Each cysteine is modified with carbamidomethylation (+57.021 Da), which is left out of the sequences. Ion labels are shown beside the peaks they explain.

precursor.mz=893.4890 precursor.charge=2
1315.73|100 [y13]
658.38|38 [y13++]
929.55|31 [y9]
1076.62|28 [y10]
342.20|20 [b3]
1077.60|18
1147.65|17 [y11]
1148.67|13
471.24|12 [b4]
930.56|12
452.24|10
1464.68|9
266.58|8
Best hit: IDIEPAAFGALVTELAR
Certainty: 90%
Chemical formula: C81H132N20O25 | Calculated mass: 1784.9672 Da | Explained intensity: 78% | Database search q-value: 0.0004 | Protein: Polyketide synthase type I (MXAN_4300, Q1D4E8) | Protein positions: 993-1009 | Protein's organism: Myxococcus xanthus | Stretches of unproven order: I1-I3, P5-A6, G9-R17

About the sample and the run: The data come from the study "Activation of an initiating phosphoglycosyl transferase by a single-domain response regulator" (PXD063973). The sample was sourced from Myxococcus xanthus DK 1622. Enzyme used for proteolysis: trypsin. How were the spectra acquired? On Orbitrap Exploris 480, using HCD.